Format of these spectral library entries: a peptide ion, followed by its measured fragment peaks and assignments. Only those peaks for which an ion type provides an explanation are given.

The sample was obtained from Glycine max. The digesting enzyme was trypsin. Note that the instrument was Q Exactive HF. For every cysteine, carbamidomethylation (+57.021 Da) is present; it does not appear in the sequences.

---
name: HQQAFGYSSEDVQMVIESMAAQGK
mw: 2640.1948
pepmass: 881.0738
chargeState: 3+
Mz: [185.16, 187.11, 204.13, 213.16, 215.10, 217.08, 219.08, 228.13, 243.13, 245.08, 260.11, 266.12, 315.16, 332.11, 332.19, 394.18, 403.23, 419.14, 465.22, 474.27, 605.31, 612.29, 625.76, 669.31, 692.34, 804.38, 821.38, 832.37, 901.40, 919.41, 934.46, 1033.54, 1135.48, 1136.48, 1164.57, 1250.51, 1349.58, 1477.62]
relInt: [15, 28, 46, 12, 12, 13, 12, 28, 15, 12, 12, 34, 53, 33, 40, 13, 79, 56, 40, 44, 25, 44, 15, 43, 82, 14, 67, 79, 13, 48, 98, 53, 13, 14, 44, 100, 42, 30]
ann: ["int VI-CO", "y2-NH3", "y2", "int VI", "int DV", "int SE", "int SM", "int VQ", "int IE", "int ED", "int QM", "b2", "y3-NH3", "int SED", "y3", "b3", "y4", "int SSED", "b4", "y5", "y6", "b5", "b11²⁺", "b6", "y7", "a7", "y8", "b7", "b8-H2O", "b8", "y9", "y10", "b10", "b10+i", "y11", "b11", "b12", "b13"]
Probability: 99%

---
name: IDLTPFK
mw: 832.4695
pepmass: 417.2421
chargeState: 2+
Mz: [70.07, 84.08, 86.10, 120.08, 129.10, 130.09, 147.11, 201.12, 217.13, 229.12, 245.13, 294.18, 330.17, 373.22, 391.23, 492.28, 605.37, 720.39]
relInt: [24, 7, 100, 19, 9, 4, 8, 9, 5, 7, 6, 5, 1, 1, 22, 4, 3, 3]
ann: ["imm(P)", "imm(K-NH3)", "imm(L/I)", "imm(F)", "y1-H2O", "y1-NH3", "y1", "a2", "int PF-CO", "b2", "int PF", "y2", "int DLT", "y3-H2O", "y3", "y4", "y5", "y6"]
Probability: 99%

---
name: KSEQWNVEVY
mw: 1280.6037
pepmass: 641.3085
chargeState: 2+
Mz: [101.07, 102.06, 136.08, 159.09, 182.08, 186.12, 201.12, 214.12, 216.13, 217.08, 229.12, 258.11, 281.15, 301.13, 327.17, 343.16, 345.14, 345.18, 387.19, 456.21, 473.23, 659.31, 756.33, 773.36, 855.40, 872.42, 983.46, 984.44, 1001.47]
relInt: [3, 41, 63, 17, 100, 5, 17, 5, 4, 5, 17, 4, 27, 11, 4, 8, 5, 4, 9, 6, 13, 11, 11, 31, 8, 33, 6, 7, 38]
ann: ["imm(Q)", "imm(E)", "imm(Y)", "imm(W)", "y1", "int NV-CO", "int VE-CO", "int NV", "b2", "int SE", "int VE", "int EQ", "y2", "int WN", "b3-H2O", "int NVE", "int SEQ", "b3", "b6²⁺", "b4-NH3", "b4", "b5", "b6-NH3", "b6", "b7-NH3", "b7", "b8-H2O", "b8-NH3", "b8"]
Probability: 99%